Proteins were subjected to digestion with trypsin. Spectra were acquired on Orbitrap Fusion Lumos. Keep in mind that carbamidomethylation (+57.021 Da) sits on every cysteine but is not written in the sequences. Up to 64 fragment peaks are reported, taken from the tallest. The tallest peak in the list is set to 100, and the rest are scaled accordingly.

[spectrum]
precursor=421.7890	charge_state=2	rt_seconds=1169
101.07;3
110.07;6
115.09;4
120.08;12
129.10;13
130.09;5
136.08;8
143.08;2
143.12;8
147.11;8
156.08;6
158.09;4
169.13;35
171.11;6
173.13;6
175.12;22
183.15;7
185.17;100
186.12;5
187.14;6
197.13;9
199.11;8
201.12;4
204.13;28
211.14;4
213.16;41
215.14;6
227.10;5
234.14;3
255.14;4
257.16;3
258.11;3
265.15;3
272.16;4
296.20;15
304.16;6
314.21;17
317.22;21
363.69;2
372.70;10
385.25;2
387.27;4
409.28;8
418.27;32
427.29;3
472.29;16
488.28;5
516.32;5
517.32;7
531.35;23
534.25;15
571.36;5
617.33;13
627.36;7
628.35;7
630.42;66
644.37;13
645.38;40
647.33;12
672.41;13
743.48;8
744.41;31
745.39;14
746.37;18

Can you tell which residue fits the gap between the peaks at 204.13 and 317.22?
The gap amounts to 113.09; the matching residue is leucine or isoleucine (L/I) at residue mass 113.08.

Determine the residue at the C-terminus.
Lysine (K)

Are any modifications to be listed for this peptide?
None.

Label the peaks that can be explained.
185.17 -> a(2), 630.42 -> y(6), 213.16 -> b(2), 418.27 -> y(4), 204.13 -> y(2), 531.35 -> y(5), 317.22 -> y(3), 314.21 -> internal-VIT, 296.20 -> internal-VIT-H2O, 129.10 -> y(1)-H2O, 147.11 -> y(1), 186.12 -> y(2)-H2O, 130.09 -> y(1)-NH3, 201.12 -> y(4)-NH3++, 427.29 -> internal-IVIT

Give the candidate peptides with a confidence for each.
1. VIVITIGK (prob. 99%)

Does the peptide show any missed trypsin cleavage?
Zero.

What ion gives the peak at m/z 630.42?
The peak at m/z 630.42 comes from y(6), that is, the last 6 residues (VITIGK), charge 1+.